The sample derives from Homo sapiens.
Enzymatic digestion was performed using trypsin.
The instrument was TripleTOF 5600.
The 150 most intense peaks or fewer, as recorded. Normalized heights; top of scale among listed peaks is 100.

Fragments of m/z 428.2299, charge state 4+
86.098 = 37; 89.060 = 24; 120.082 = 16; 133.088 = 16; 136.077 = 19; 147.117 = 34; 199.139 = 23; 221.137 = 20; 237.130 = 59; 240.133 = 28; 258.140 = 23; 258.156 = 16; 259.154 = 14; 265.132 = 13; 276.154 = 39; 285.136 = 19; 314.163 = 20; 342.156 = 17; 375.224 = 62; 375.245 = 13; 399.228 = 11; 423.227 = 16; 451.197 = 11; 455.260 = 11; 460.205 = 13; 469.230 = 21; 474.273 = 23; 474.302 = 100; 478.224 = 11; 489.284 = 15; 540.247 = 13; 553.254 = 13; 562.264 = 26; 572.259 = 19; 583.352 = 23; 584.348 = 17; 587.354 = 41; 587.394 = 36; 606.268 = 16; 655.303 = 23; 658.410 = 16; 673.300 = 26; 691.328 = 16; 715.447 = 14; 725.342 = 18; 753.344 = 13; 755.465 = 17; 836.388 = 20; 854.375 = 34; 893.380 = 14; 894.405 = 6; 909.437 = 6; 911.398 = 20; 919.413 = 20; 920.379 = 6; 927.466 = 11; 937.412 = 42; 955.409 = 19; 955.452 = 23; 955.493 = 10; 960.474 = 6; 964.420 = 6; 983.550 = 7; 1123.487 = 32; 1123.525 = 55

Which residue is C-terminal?
It is lysine (K).

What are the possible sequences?
1) TYGFHFTTPALVVEK | high, 99%

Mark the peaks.
375.224: y3, 1123.525: b10, 937.412: b8-H2O, 276.154: y2, 86.098: imm L/I, 854.375: b7, 562.264: b10^2, 258.140: y2-H2O, 836.388: b7-H2O, 136.077: imm Y, 725.342: a6, 342.156: int. GFH, 755.465: y7, 606.268: b5, 658.410: y6, 120.082: imm F, 553.254: b10-H2O^2, 753.344: b6, 478.224: b8^2, 451.197: b4-H2O

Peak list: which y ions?
y2, y3, y6 and y7.

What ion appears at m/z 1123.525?
The ion b10 accounts for m/z 1123.525: the first 10 residues (TYGFHFTTPA), charge 1+.

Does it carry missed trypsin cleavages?
None were missed.